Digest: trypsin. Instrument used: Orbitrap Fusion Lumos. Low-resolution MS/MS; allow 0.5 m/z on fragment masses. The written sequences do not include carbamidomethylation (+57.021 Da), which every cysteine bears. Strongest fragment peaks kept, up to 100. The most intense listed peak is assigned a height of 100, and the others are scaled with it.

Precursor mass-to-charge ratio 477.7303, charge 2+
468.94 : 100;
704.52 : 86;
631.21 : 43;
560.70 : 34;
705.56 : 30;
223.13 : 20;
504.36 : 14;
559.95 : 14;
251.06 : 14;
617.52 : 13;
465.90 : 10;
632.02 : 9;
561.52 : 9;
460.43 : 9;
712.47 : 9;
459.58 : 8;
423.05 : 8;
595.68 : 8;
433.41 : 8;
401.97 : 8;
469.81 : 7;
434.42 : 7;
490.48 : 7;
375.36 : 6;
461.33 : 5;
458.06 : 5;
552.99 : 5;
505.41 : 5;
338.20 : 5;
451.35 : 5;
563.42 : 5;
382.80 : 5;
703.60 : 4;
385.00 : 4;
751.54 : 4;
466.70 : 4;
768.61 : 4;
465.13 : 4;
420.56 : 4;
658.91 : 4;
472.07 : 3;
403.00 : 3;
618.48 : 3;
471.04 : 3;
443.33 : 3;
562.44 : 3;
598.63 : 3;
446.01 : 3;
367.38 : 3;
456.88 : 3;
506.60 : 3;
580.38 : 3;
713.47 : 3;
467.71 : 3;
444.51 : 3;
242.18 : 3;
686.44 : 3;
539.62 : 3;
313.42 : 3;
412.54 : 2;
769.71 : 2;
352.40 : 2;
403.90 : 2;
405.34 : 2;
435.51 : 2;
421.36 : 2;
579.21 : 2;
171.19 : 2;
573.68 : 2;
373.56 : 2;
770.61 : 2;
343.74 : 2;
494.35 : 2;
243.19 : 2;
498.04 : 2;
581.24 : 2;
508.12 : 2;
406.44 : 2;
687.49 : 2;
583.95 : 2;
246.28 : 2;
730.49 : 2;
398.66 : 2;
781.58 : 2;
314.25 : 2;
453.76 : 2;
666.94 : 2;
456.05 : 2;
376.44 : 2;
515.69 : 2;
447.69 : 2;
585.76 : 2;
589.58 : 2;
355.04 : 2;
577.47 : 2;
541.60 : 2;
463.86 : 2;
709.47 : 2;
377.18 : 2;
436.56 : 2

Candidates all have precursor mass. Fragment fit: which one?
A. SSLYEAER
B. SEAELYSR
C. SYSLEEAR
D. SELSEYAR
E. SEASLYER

C. Ion matches (b and y): 6 for A, 2 for B, 12 for C, 4 for D and 5 for E.

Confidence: secure, 99%
Explained peaks:
- a2, 223.13
- b3, 338.20
- y3, 375.36
- y3 isotope, 376.44
- b4-H2O, 433.41
- b4, 451.35
- parent-H2O++, 468.94
- y4, 504.36
- y4 isotope, 505.41
- b5, 580.38
- y5, 617.52
- y5 isotope, 618.48
- y6-H2O, 686.44
- y6, 704.52
- y6 isotope, 705.56